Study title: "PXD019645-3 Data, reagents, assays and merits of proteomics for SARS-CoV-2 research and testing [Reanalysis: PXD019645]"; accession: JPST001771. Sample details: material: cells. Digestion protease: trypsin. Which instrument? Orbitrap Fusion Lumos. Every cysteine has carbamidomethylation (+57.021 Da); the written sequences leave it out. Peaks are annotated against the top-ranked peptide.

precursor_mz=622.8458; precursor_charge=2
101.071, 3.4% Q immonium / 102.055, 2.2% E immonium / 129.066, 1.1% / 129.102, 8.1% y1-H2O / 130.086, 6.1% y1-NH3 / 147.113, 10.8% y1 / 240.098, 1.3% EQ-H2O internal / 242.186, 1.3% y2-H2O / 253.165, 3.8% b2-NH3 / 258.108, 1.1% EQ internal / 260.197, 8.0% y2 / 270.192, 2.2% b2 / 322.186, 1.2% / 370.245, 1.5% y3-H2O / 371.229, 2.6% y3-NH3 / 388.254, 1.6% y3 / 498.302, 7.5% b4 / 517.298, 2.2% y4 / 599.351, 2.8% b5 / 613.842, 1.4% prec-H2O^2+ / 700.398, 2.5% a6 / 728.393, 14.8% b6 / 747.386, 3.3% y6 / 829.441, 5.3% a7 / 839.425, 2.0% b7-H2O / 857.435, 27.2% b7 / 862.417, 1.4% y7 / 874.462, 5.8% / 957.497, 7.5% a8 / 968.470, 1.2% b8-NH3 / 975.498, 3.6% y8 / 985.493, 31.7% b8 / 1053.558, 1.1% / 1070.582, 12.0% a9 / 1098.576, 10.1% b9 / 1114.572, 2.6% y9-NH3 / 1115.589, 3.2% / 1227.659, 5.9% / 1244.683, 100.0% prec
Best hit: IRLDTEEQLK
ID confidence: almost certain
Mods: none; Chemical formula: C53H93N15O19; Theoretical neutral mass: 1243.6772 Da; Share of listed intensity explained: 94%; Measured neutral mass: 1243.677 Da